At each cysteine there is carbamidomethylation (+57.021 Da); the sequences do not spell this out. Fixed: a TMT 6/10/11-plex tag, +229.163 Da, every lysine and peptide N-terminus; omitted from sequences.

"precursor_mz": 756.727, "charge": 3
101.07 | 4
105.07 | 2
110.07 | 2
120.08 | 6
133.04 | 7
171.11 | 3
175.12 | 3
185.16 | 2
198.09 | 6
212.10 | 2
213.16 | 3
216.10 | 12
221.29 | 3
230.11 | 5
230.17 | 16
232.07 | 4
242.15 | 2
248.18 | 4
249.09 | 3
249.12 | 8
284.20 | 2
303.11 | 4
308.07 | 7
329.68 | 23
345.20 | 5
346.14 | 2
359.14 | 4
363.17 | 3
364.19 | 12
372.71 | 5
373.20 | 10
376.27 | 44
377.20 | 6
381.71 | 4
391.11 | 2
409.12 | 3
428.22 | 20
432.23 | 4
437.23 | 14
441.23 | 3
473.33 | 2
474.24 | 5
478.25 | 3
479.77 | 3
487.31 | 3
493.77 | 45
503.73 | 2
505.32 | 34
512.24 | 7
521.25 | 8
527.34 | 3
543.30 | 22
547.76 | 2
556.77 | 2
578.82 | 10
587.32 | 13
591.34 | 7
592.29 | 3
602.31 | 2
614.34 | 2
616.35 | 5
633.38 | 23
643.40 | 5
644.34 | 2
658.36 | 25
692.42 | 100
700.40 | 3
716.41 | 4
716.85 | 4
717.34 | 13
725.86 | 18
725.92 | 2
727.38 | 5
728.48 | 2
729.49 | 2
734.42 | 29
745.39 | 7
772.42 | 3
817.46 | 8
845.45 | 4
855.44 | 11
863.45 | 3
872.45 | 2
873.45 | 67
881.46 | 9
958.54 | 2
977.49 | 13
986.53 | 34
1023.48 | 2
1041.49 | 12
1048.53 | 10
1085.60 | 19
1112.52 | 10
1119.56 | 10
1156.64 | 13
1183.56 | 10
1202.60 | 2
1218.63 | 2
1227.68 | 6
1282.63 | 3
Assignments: 101.07 = imm(Q) | 133.04 = imm(C(cam)) | 171.11 = internal VA | 185.16 = internal IV-CO | 198.09 = internal SQ-H2O | 212.10 = internal TQ-H2O | 213.16 = internal IV | 216.10 = internal SQ | 230.11 = internal TQ | 230.17 = cleaved tag | 232.07 = internal AC | 242.15 = internal QI | 249.09 = internal M(ox)T | 284.20 = internal IVA | 303.11 = internal AAC | 308.07 = internal CM(ox) | 345.20 = b1 | 376.27 = y1 | 391.11 = internal CM(ox)T-H2O | 409.12 = internal CM(ox)T | 432.23 = y5-H2O++ | 441.23 = y5++ | 474.24 = b2 | 487.31 = y2-H2O | 505.32 = y2 | 512.24 = y6-H2O++ | 521.25 = y6++ | 547.76 = y7-H2O++ | 556.77 = y7++ | 587.32 = b3 | 592.29 = y8++ | 616.35 = y3-NH3 | 633.38 = y3 | 658.36 = b4 | 716.41 = y4-H2O | 727.38 = b5-H2O | 734.42 = y4 | 745.39 = b5 | 817.46 = y5-CH4SO | 845.45 = a6 | 855.44 = b6-H2O | 863.45 = y5-H2O | 873.45 = b6 | 881.46 = y5 | 958.54 = a7 | 977.49 = y6-CH4SO | 986.53 = b7 | 1023.48 = y6-H2O | 1041.49 = y6 | 1048.53 = y7-CH4SO | 1085.60 = b8 | 1112.52 = y7 | 1119.56 = y8-CH4SO | 1156.64 = b9 | 1183.56 = y8 | 1218.63 = y9-CH4SO | 1227.68 = b10 | 1282.63 = y9
Assignment: DELASQIVAACM(ox)TQEK (99%)
Mods: oxidation on M12 | Molecular formula: C89[13C]8H164N22[15N]2O33S2 | Share of listed intensity explained: 59% | Backbone bonds with an ion: 15 of 15 | Measured neutral mass: 2267.159 Da | Residues the ladder does not order: none

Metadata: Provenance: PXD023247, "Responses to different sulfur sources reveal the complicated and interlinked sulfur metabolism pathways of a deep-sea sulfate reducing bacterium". Material from Oceanidesulfovibrio marinus was analysed. Conditions of this sample: run type: fraction series; strain: CS1; material: cells. The proteins had been digested by trypsin. Setup: Q Exactive Plus, HCD.